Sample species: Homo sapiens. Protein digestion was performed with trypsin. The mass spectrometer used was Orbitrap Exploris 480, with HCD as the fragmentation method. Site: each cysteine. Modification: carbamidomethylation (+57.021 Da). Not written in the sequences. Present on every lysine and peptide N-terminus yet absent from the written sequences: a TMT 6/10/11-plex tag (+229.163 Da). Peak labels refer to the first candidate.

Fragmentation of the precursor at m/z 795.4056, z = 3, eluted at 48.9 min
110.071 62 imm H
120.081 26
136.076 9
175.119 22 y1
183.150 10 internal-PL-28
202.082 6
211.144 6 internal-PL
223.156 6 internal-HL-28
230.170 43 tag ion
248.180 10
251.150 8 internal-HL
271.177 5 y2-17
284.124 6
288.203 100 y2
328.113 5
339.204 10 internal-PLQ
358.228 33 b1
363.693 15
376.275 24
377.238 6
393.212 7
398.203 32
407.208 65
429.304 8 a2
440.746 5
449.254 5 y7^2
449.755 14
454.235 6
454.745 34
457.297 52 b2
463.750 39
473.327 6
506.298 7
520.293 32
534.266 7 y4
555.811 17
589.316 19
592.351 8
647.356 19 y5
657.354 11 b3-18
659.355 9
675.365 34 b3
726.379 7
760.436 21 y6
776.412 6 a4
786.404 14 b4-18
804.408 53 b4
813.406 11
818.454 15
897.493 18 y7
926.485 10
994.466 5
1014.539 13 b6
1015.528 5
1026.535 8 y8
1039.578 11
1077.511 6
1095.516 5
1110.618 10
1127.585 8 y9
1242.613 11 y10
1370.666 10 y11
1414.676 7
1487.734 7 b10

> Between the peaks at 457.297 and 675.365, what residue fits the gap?
Measured gap 218.068 versus residue mass 218.069: a match to tryptophan (W) with dioxidation.

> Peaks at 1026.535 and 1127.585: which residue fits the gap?
Gap 101.050: threonine (T), residue mass 101.048.

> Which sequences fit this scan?
QVW(+31.99)EPLQDTEHLIMDLR
Certainty: 0.90

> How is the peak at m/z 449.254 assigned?
The identity of the m/z 449.254 peak is y7^2: the last 7 residues (HLIMDLR), charge 2+.